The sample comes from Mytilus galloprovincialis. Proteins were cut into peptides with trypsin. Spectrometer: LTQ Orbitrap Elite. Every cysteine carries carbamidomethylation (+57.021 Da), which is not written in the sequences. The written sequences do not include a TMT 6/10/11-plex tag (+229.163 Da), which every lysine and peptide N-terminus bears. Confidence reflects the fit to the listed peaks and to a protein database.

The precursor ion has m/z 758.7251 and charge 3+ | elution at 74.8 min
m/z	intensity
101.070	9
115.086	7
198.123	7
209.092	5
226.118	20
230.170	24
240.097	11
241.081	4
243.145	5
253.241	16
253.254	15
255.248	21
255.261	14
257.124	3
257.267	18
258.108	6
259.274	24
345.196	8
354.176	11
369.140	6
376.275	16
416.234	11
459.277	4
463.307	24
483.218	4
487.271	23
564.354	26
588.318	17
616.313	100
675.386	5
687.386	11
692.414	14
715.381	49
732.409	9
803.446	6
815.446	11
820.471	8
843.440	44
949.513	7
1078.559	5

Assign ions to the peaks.
  101.070 Q immonium
  198.123 int. QP-CO
  226.118 int. QP
  230.170 cleaved tag
  240.097 int. QE-H2O
  257.124 int. QQ
  258.108 int. QE
  345.196 b(1)
  354.176 int. QPQ
  376.275 y(1)
  416.234 b(2)
  459.277 a(3)
  463.307 y(2)
  483.218 int. PQQE
  487.271 b(3)
  564.354 y(3)
  588.318 a(4)
  616.313 b(4)
  675.386 y(4)-NH3
  687.386 a(5)
  692.414 y(4)
  715.381 b(5)
  803.446 y(5)-NH3
  815.446 a(6)
  820.471 y(5)
  843.440 b(6)
  949.513 y(6)
  1078.559 y(7)

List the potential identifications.
DAAEVQPQQEEQQTSK
Estimated confidence: very high

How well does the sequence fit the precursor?
-0.3 ppm, based on a calculated m/z of 758.7253.

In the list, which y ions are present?
y1, y2, y3, y4, y5, y6 and y7.

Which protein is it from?
NIPSNAP domain-containing protein (MGAL_10B027166, A0A8B6F5N9), residues 43 to 58.

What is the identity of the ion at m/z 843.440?
m/z 843.440 is identified as b(6), representing the first 6 residues (DAAEVQ), charge 1+.